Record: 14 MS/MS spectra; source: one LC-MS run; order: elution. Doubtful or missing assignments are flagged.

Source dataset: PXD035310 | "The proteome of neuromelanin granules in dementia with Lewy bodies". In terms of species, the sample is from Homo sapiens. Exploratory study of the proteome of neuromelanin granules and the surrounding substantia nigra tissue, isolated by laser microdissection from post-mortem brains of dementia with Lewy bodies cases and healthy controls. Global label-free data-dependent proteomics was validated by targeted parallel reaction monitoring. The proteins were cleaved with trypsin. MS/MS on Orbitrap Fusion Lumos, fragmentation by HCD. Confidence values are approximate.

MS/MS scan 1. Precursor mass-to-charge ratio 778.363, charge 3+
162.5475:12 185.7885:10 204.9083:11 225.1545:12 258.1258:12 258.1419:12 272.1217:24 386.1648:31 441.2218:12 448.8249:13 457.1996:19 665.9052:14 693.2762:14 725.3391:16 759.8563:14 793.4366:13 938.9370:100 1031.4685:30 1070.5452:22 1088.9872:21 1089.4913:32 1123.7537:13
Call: (cam)-VDNAPDQQNSHPDLAQEEIR
Match confidence: very low
Interpreted peaks: 1070.5452 -> y9; 938.9370 -> y16(2+); 1031.4685 -> y18(2+); 1088.9872 -> y19(2+); 272.1217 -> b2; 386.1648 -> b3; 457.1996 -> b4; 759.8563 -> y13-H2O(2+); 1089.4913 -> y19(2+)+i

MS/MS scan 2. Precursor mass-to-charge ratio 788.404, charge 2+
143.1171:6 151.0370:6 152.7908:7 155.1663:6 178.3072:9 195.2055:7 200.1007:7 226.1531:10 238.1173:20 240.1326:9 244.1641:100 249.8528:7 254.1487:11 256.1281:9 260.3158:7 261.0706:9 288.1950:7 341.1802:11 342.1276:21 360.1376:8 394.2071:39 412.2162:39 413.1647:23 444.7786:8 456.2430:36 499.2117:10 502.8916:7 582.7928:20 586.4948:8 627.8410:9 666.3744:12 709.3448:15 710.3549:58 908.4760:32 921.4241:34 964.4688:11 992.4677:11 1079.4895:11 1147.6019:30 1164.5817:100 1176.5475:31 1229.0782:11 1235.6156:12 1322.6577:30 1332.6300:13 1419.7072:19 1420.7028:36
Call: (cam)-VPSAPGQESPIPDPK
Match confidence: high
Cleavages seen: 7 of 14
From protein: Microtubule-associated protein 1A (MAP1A, P78559)
Interpreted peaks: 244.1641 -> y2; 456.2430 -> y4; 666.3744 -> y6; 1164.5817 -> y11; 582.7928 -> y11(2+); 1235.6156 -> y12; 1322.6577 -> y13; 1419.7072 -> y14; 710.3549 -> y14(2+); 254.1487 -> b2; 341.1802 -> b3; 412.2162 -> b4; 1332.6300 -> b13; 394.2071 -> b4-H2O; 226.1531 -> a2; 238.1173 -> int PSA-H2O; 256.1281 -> int PSA; 499.2117 -> int PGQES

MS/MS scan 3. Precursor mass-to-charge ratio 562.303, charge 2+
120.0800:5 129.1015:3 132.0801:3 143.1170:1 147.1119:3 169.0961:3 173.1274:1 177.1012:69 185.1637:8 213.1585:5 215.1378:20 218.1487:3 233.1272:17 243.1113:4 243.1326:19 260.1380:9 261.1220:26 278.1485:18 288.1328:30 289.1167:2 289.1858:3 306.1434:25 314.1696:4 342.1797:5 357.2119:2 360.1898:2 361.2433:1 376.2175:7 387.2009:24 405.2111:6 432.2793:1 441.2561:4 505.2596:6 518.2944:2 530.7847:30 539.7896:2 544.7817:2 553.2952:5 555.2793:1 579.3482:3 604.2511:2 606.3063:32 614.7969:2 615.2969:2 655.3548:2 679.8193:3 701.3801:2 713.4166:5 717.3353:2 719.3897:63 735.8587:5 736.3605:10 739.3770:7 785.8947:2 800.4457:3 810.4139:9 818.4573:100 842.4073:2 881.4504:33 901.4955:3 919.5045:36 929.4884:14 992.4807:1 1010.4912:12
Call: (cam)-FTVLTESAAK
Match confidence: moderate
Interpreted peaks: 147.1119 -> y1; 218.1487 -> y2; 289.1858 -> y3; 376.2175 -> y4; 505.2596 -> y5; 606.3063 -> y6; 719.3897 -> y7; 818.4573 -> y8; 919.5045 -> y9; 306.1434 -> b2; 405.2111 -> b3; 518.2944 -> b4; 129.1015 -> y1-H2O; 701.3801 -> y7-H2O; 800.4457 -> y8-H2O; 901.4955 -> y9-H2O; 288.1328 -> b2-H2O; 387.2009 -> b3-H2O; 177.1012 -> a1; 278.1485 -> a2; 553.2952 -> parent-H2O(2+); 185.1637 -> int VL-CO; 213.1585 -> int VL; 215.1378 -> int LT; 120.0800 -> immonium F

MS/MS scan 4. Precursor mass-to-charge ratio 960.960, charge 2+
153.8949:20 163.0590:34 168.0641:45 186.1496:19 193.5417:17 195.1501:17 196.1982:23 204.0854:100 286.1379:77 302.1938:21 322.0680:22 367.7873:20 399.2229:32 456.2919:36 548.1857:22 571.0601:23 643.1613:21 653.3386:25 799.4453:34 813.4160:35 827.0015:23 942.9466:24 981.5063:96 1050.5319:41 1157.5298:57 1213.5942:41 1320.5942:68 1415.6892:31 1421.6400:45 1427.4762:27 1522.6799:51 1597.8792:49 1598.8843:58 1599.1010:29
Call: GEVITTYC(cam)P(ox)ANNEPIAR
Match confidence: very low
Interpreted peaks: 456.2919 -> y4; 813.4160 -> y7; 1157.5298 -> y10; 1320.5942 -> y11; 1421.6400 -> y12; 1522.6799 -> y13; 286.1379 -> b3; 399.2229 -> b4

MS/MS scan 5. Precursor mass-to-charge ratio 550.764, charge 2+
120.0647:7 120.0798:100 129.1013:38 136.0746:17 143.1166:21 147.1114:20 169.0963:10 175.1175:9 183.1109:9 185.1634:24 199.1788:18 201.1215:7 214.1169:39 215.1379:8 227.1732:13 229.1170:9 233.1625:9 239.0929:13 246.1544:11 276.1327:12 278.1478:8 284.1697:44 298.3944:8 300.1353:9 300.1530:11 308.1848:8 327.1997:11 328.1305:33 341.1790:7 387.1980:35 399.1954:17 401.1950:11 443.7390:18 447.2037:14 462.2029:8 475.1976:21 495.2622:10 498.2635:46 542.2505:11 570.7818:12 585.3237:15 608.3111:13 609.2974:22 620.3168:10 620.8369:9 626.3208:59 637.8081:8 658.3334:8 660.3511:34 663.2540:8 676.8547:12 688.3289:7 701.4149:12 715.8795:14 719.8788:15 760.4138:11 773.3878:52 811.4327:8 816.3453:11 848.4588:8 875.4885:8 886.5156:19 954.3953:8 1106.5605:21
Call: C(pyrocam)ALFQVDHK
Match confidence: moderate
Interpreted peaks: 147.1114 -> y1; 284.1697 -> y2; 399.1954 -> y3; 498.2635 -> y4; 626.3208 -> y5; 773.3878 -> y6; 387.1980 -> y6(2+); 443.7390 -> y7(2+); 328.1305 -> b3; 475.1976 -> b4; 129.1013 -> y1-H2O; 608.3111 -> y5-H2O; 609.2974 -> y5-NH3; 300.1353 -> a3; 447.2037 -> a4; 542.2505 -> parent-NH3(2+); 276.1327 -> int FQ; 120.0798 -> immonium F

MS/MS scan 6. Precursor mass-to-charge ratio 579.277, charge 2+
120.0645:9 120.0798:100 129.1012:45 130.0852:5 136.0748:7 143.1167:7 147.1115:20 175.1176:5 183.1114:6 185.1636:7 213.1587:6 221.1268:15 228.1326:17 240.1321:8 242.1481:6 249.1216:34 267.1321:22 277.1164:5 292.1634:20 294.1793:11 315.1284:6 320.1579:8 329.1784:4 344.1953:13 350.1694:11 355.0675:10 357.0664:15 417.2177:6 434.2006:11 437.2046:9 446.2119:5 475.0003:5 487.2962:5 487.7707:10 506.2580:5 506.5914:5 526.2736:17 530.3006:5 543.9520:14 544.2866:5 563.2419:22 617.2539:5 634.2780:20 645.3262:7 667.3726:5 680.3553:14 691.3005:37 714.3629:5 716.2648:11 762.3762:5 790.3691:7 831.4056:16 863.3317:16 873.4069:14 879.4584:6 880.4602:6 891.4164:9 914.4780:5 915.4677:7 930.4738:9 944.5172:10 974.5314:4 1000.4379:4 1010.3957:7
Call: (cam)-VYNEAGVTFT
Match confidence: moderate
Interpreted peaks: 120.0645 -> y1; 267.1321 -> y2; 320.1579 -> b2; 434.2006 -> b3; 563.2419 -> b4; 634.2780 -> b5; 691.3005 -> b6; 790.3691 -> b7; 891.4164 -> b8; 249.1216 -> y2-H2O; 350.1694 -> y3-H2O; 506.2580 -> y5-H2O; 617.2539 -> b5-NH3; 873.4069 -> b8-H2O; 129.1012 -> a1; 292.1634 -> a2; 762.3762 -> a7; 228.1326 -> int AGV; 315.1284 -> int NEA; 329.1784 -> int AGVT; 120.0798 -> immonium F; 136.0748 -> immonium Y

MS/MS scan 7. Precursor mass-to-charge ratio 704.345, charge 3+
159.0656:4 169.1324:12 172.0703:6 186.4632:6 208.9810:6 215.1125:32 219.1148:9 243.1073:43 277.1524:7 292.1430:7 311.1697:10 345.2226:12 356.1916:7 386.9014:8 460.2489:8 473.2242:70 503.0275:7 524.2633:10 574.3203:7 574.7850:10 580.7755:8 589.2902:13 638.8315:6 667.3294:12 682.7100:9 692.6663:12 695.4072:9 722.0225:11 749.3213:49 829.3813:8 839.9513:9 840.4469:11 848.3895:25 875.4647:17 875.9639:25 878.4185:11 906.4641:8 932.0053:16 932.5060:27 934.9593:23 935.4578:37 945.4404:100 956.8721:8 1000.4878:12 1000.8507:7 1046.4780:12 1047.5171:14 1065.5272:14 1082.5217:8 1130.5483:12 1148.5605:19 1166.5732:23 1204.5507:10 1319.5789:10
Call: (cam)-NALVSHLDGTTPVC(cam)EDIGR
Match confidence: high
Cleavages seen: 12 of 18
From protein: Cytochrome b-c1 complex subunit 1, mitochondrial (UQCRC1, P31930)
Interpreted peaks: 345.2226 -> y3; 460.2489 -> y4; 589.2902 -> y5; 749.3213 -> y6; 848.3895 -> y7; 945.4404 -> y8; 473.2242 -> y8(2+); 1046.4780 -> y9; 1204.5507 -> y11; 1319.5789 -> y12; 878.4185 -> y16(2+); 934.9593 -> y17(2+); 172.0703 -> b1; 243.1073 -> b2; 356.1916 -> b3; 1065.5272 -> b10; 1166.5732 -> b11; 1047.5171 -> b10-H2O; 524.2633 -> b10-H2O(2+); 1148.5605 -> b11-H2O; 574.7850 -> b11-H2O(2+); 215.1125 -> a2; 935.4578 -> y17(2+)+i

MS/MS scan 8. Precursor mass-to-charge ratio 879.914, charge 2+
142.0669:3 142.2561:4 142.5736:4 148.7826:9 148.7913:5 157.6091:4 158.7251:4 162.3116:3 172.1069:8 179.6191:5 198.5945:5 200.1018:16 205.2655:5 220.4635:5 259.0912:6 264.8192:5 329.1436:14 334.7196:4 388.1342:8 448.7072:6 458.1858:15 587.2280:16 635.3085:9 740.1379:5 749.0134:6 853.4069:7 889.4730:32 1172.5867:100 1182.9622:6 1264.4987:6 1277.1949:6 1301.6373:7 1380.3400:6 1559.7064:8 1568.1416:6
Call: (cam)-AAEEEPGEPFEIVER
Match confidence: low
Interpreted peaks: 889.4730 -> y7; 1172.5867 -> y10; 1301.6373 -> y11; 1559.7064 -> y13; 200.1018 -> b2; 329.1436 -> b3; 458.1858 -> b4; 587.2280 -> b5; 172.1069 -> a2; 259.0912 -> int EE; 388.1342 -> int EEE

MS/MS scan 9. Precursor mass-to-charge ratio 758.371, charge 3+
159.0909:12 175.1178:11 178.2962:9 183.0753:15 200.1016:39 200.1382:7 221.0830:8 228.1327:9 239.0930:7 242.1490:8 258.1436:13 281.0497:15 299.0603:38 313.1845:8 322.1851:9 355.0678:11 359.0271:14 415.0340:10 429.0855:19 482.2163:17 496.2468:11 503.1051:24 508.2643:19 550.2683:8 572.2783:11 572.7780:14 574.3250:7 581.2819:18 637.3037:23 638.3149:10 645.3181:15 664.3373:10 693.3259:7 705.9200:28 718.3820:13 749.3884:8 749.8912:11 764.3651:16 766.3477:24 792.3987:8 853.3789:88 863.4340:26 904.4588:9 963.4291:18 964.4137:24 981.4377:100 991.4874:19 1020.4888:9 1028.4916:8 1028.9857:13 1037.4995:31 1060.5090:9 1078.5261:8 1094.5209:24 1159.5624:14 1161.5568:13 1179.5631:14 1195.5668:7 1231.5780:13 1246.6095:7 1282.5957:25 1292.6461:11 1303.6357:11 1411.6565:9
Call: AQLEGH(cam)AVQSTLQSEEWFR
Match confidence: low
Alternative assignments: AQLE(cam)GHAVQSTLQSEEWFR, very low
Interpreted peaks, assuming the first: 175.1178 -> y1; 322.1851 -> y2; 508.2643 -> y3; 637.3037 -> y4; 766.3477 -> y5; 853.3789 -> y6; 981.4377 -> y7; 1094.5209 -> y8; 1195.5668 -> y9; 1282.5957 -> y10; 1037.4995 -> y17(2+); 200.1016 -> b2; 313.1845 -> b3; 693.3259 -> b6; 764.3651 -> b7; 863.4340 -> b8; 991.4874 -> b9; 496.2468 -> b9(2+); 1078.5261 -> b10; 1179.5631 -> b11; 1292.6461 -> b12; 963.4291 -> y7-H2O; 964.4137 -> y7-NH3; 1028.4916 -> y17-H2O(2+); 1028.9857 -> y17-NH3(2+); 183.0753 -> b2-NH3; 482.2163 -> b5-NH3; 1060.5090 -> b10-H2O; 1161.5568 -> b11-H2O; 581.2819 -> b11-H2O(2+); 638.3149 -> b12-NH3(2+); 200.1382 -> int VQ-CO; 228.1327 -> int VQ; 242.1490 -> int QL; 159.0909 -> immonium W

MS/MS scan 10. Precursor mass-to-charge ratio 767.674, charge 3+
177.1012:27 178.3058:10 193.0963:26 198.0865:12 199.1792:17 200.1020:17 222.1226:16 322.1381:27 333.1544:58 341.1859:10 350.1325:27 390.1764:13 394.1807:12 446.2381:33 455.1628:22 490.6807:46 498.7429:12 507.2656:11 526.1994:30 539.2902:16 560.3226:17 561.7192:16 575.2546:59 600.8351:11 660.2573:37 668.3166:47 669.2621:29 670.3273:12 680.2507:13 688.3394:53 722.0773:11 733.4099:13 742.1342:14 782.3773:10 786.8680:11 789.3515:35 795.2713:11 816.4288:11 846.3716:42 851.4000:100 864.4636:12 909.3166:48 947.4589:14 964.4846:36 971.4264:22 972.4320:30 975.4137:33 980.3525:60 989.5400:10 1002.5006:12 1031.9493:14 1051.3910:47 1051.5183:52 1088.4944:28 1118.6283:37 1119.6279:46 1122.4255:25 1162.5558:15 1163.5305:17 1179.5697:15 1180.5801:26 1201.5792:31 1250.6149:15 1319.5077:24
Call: YE(cam)GSGEDGGAAAQSLYIANHAY
Match confidence: very low
Alternative assignments: (cam)-YEGSGEDGGAAAQSLYIANHAY, very low; YEGSGE(cam)DGGAAAQSLYIANHAY, very low
Interpreted peaks, assuming the first: 390.1764 -> y3; 575.2546 -> y5; 688.3394 -> y6; 851.4000 -> y7; 964.4846 -> y8; 1051.5183 -> y9; 1179.5697 -> y10; 1250.6149 -> y11; 350.1325 -> b2; 680.2507 -> b6; 795.2713 -> b7; 909.3166 -> b9; 980.3525 -> b10; 1051.3910 -> b11; 1122.4255 -> b12; 947.4589 -> y8-NH3; 1162.5558 -> y10-NH3; 1319.5077 -> b14-H2O; 322.1381 -> a2; 200.1020 -> int GAA; 394.1807 -> int ANHA

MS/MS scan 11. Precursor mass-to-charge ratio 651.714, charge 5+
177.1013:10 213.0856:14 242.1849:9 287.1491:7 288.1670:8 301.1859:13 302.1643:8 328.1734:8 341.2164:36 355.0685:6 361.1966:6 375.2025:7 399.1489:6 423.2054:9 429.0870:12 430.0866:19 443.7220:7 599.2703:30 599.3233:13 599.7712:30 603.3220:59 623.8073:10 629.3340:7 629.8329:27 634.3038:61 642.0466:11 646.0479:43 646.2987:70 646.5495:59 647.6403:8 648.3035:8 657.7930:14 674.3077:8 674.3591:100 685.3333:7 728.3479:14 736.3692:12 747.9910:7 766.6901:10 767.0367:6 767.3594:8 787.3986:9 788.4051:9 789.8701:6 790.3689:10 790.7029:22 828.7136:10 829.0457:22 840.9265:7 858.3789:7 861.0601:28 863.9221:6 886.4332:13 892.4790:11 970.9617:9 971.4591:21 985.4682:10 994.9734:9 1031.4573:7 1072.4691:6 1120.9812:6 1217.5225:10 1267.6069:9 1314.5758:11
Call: (cam)-FRLEAPDADELPKGEFDPGQDTYQHPPK
Match confidence: low
Interpreted peaks: 341.2164 -> y3; 985.4682 -> y8; 1267.6069 -> y11; 634.3038 -> y11(2+); 423.2054 -> y11(3+); 858.3789 -> y15(2+); 970.9617 -> y17(2+); 647.6403 -> y17(3+); 685.3333 -> y18(3+); 728.3479 -> y19(3+); 766.6901 -> y20(3+); 790.3689 -> y21(3+); 828.7136 -> y22(3+); 861.0601 -> y23(3+); 361.1966 -> b2; 603.3220 -> b4; 302.1643 -> b4(2+); 674.3591 -> b5; 886.4332 -> b7; 443.7220 -> b7(2+); 177.1013 -> a1; 648.3035 -> parent-NH3(5+); 213.0856 -> int PD; 399.1489 -> int PDAD; 674.3077 -> int PKGEFD; 790.7029 -> y21(3+)+i; 829.0457 -> y22(3+)+i

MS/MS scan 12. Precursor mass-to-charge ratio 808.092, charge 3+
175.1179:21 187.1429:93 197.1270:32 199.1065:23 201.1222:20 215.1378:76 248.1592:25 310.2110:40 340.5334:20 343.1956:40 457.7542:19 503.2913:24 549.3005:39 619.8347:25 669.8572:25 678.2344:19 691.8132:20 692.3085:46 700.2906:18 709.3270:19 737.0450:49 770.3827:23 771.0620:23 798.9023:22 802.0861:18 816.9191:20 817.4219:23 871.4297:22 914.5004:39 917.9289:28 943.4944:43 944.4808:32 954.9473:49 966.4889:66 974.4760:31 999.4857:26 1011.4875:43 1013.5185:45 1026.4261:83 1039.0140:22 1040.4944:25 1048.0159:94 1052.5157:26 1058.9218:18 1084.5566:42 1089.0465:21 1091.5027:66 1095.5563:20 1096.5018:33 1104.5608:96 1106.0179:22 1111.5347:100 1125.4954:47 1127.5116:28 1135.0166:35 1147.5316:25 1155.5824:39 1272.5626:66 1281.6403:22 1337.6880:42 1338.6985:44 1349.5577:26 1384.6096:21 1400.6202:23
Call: LTLYDIAH(cam)TPGVAADLSHIETK
Match confidence: very low
Interpreted peaks: 248.1592 -> y2; 1013.5185 -> y9; 1084.5566 -> y10; 1337.6880 -> y13; 816.9191 -> y15(2+); 966.4889 -> y18(2+); 1048.0159 -> y19(2+); 1104.5608 -> y20(2+); 215.1378 -> b2; 1338.6985 -> b12; 669.8572 -> b12(2+); 1039.0140 -> y19-H2O(2+); 1095.5563 -> y20-H2O(2+); 197.1270 -> b2-H2O; 310.2110 -> b3-H2O; 187.1429 -> a2; 802.0861 -> parent-H2O(3+); 817.4219 -> y15(2+)+i

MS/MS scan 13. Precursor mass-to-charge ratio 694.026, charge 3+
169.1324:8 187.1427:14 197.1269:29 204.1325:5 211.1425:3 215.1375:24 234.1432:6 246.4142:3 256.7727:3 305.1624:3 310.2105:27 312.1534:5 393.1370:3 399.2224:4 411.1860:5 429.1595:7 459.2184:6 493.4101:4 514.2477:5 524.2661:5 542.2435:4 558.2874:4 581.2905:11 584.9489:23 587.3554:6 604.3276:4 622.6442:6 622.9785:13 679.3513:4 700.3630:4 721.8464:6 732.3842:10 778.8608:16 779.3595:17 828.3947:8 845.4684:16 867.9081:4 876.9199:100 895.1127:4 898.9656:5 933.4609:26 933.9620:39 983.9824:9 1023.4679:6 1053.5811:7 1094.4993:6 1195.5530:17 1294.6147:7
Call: ITLPVDFVTADKFDENAK(cam)
Match confidence: very low
Alternative assignments: ITLPVDFVTADK(cam)FDENAK, very low; ITLPVDFVTADKFD(cam)ENAK, very low; ITLPVDFVTAD(cam)KFDENAK, very low
Interpreted peaks, assuming the first: 204.1325 -> y1; 1023.4679 -> y8; 1094.4993 -> y9; 1195.5530 -> y10; 1294.6147 -> y11; 778.8608 -> y13(2+); 828.3947 -> y14(2+); 876.9199 -> y15(2+); 584.9489 -> y15(3+); 933.4609 -> y16(2+); 622.6442 -> y16(3+); 983.9824 -> y17(2+); 215.1375 -> b2; 867.9081 -> y15-H2O(2+); 197.1269 -> b2-H2O; 310.2105 -> b3-H2O; 187.1427 -> a2; 211.1425 -> int LP; 312.1534 -> int PVD; 459.2184 -> int PVDF; 558.2874 -> int PVDFV; 622.9785 -> y16(3+)+i; 779.3595 -> y13(2+)+i; 933.9620 -> y16(2+)+i

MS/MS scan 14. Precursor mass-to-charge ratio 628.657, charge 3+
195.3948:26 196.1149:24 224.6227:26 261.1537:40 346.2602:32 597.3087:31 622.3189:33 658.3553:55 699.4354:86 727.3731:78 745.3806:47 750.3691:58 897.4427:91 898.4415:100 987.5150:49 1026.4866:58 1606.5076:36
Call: (cam)-LPSGVFSLEFQDFVNK
Match confidence: very low
Interpreted peaks: 261.1537 -> y2; 622.3189 -> y5; 750.3691 -> y6; 897.4427 -> y7; 1026.4866 -> y8; 658.3553 -> b6; 745.3806 -> b7; 987.5150 -> b9; 727.3731 -> b7-H2O; 898.4415 -> y7+i